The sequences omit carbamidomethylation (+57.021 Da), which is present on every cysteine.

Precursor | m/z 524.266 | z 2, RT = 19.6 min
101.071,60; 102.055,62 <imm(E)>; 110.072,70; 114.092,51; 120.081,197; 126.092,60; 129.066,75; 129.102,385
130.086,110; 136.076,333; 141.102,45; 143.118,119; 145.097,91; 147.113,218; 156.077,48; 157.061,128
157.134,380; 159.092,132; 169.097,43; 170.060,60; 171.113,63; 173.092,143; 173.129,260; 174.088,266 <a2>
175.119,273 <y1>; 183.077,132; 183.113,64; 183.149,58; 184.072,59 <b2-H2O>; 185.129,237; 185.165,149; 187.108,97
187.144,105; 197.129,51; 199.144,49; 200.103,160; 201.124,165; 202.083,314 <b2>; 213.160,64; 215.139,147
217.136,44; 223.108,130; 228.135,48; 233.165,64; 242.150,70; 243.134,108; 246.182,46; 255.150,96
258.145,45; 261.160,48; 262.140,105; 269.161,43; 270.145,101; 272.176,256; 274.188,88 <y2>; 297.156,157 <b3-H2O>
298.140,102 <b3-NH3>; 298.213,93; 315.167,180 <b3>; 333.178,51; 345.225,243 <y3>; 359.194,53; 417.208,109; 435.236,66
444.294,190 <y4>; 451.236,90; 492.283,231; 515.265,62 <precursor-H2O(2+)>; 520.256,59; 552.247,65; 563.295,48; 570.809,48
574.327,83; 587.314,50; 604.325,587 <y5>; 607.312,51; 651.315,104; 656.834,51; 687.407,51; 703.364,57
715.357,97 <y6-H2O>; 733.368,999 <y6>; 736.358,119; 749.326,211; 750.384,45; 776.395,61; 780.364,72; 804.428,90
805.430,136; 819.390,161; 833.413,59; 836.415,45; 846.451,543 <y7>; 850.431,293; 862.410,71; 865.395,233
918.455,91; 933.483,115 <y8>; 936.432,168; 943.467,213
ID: NSLECVAVR, probability 99%
Modifications: only the fixed ones
Elemental formula: C42H74N14O15S
Matched intensity: 32%
Bond coverage: 8 of 8
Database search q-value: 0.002

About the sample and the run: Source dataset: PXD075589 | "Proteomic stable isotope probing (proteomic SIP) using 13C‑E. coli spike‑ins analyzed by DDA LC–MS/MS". Experimental condition: organism: mouse gut microbiome with Escherichia coli spike-in; material: feces peptides spiked with E. coli peptides; treatment: 13C-labeled E. coli peptide spike-in; dose: 2 atom% 13C. Digestion was done with trypsin. For these measurements the instrument was Orbitrap Fusion and fragmentation was done by HCD.